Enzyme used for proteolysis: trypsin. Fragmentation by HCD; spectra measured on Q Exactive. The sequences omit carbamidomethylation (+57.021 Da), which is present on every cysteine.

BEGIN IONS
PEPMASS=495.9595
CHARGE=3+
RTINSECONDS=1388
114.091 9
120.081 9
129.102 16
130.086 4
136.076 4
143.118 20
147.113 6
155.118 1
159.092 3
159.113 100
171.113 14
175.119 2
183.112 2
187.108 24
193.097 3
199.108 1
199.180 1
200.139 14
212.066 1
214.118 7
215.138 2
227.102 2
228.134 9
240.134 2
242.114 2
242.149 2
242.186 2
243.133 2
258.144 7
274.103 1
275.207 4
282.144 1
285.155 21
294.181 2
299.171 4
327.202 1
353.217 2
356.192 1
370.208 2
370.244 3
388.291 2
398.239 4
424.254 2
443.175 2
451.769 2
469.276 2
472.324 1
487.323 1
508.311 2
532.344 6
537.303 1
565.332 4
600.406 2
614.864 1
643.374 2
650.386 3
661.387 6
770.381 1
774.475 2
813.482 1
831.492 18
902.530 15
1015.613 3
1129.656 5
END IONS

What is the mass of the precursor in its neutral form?
That works out to 1484.857 Da: (m/z − 1.00728) × 3.

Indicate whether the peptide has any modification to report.
Nope.

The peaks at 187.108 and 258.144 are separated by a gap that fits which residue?
Peak-to-peak difference 71.036; matches alanine (A), residue mass 71.037.

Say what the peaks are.
y1 +K: 147.113
y2 +K: 275.207
y3 +L: 388.291
y5 +GS: 532.344
y6 +E: 661.387
y7 +I: 774.475
y8 +G: 831.492
y9 +A: 902.530
y9²⁺: 451.769
y10 +L: 1015.613
y10²⁺: 508.311
y11 +N: 1129.656
y11²⁺: 565.332
y12²⁺ +V: 614.864
y13²⁺ +A: 650.386
b2 +SV: 187.108
b3 +A: 258.144
y1-H2O: 129.102
y1-NH3: 130.086
y6-H2O: 643.374
y8-H2O: 813.482
b3-H2O: 240.134
a2: 159.113
int. VA-CO: 143.118
int. VA: 171.113
int. NL-CO: 200.139
int. VN: 214.118
int. IE-CO: 215.138
int. NL: 228.134
int. LAG: 242.149
int. LK: 242.186
int. IE: 243.133
int. EGS: 274.103
int. AVN: 285.155
int. NLA: 299.171
int. VNL: 327.202
int. NLAG: 356.192
int. AVNL: 398.239

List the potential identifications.
SVAVNLAGIEGSLKK (confidence 99%)

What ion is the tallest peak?
m/z 159.113 corresponds to a2, i.e. the first 2 residues (SV), charge 1+, minus CO.